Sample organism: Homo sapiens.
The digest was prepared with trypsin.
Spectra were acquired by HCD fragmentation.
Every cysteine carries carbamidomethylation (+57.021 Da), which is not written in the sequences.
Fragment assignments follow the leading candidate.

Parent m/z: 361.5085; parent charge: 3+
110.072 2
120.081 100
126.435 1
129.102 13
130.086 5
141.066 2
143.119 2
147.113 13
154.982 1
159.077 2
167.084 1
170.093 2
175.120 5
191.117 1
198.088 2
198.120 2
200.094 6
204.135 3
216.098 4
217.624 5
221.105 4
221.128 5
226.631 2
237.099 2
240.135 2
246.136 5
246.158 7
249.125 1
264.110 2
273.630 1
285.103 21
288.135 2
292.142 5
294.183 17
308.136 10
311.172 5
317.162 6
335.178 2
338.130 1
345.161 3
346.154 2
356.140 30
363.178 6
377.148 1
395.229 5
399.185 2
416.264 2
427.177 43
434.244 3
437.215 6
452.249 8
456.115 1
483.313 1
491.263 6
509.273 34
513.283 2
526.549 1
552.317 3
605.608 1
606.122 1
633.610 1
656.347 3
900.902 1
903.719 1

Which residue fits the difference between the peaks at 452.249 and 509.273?
With a residue mass of 57.021, glycine (G) matches the gap of 57.024.

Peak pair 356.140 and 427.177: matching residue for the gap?
The difference is 71.037, which corresponds to alanine (A), residue mass 71.037.

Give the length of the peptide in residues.
It has 10 residues.

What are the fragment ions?
120.081 = immonium F, 427.177 = b4+, 509.273 = y5+, 356.140 = b3+, 285.103 = b2+, 294.183 = y2+, 129.102 = y1-H2O+, 147.113 = y1+, 452.249 = y4+, 491.263 = y5-H2O+, 363.178 = b4-CH4SO+, 395.229 = y3+, 246.136 = y5-H2O++, 130.086 = y1-NH3+, 217.624 = y4-H2O++, 292.142 = b3-CH4SO+, 221.128 = int. TF-CO, 216.098 = int. GGT, 221.105 = b2-CH4SO+, 656.347 = y6+, 434.244 = y4-H2O+, 399.185 = a4+, 110.072 = immonium H, 159.077 = int. GT, 198.088 = int. GGT-H2O, 141.066 = int. GT-H2O, 198.120 = y3++, 226.631 = y4++, 338.130 = b3-H2O+, 249.125 = int. TF

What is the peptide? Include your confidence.
1. M[Oxidation]HAAFGGTFK (prob. 0.99)

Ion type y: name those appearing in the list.
y1, y2, y3, y4, y5 and y6.

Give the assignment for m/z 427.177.
You are looking at b4+ at m/z 427.177, which corresponds to the first 4 residues (MHAA), charge 1+.